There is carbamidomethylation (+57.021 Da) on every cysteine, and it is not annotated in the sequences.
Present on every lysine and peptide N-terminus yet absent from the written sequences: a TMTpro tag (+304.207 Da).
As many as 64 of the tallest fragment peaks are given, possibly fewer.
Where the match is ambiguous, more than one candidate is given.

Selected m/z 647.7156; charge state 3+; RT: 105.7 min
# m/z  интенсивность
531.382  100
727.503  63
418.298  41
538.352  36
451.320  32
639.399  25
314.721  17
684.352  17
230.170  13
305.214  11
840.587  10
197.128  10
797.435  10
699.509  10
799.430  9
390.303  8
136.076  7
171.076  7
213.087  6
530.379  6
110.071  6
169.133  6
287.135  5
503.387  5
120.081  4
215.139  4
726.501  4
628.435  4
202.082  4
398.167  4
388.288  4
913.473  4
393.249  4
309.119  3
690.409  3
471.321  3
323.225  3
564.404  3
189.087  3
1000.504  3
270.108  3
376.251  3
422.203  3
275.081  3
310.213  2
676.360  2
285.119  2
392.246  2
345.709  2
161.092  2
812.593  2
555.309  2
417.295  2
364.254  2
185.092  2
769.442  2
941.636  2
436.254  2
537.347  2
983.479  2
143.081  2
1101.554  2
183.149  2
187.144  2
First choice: LIPVITSNCTSK (prob. 0.99)
Mods: only the fixed ones; Molecular formula: C73[13C]14H151N17[15N]4O25S; Mass error: -0.6 ppm; Cleavages seen: 11 of 11; Organism: Homo sapiens; Order not fixed by the main ion series: none
Marked peaks: 161.09 internal TS-CO, 169.13 internal PV-CO, 171.08 internal TS-H2O, 187.14 internal IT-CO, 189.09 internal TS, 197.13 internal PV, 202.08 internal SN, 215.14 internal IT, 275.08 internal NC, 305.21 intact tag, 310.21 internal IPV, 390.30 a1+, 418.30 b1+, 451.32 y1+, 503.39 a2+, 531.38 b2+, 538.35 y2+, 628.44 b3+, 639.40 y3+, 699.51 a4+, 727.50 b4+, 799.43 y4+, 812.59 a5+, 840.59 b5+, 913.47 y5+, 941.64 b6+, 983.48 y6-NH3+, 1000.50 y6+, 1101.55 y7+

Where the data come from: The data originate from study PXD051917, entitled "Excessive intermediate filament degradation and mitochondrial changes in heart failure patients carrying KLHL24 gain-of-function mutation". Sample source (organism): Homo sapiens. The peptides result from digestion with trypsin. Setup: Orbitrap Exploris 480, HCD.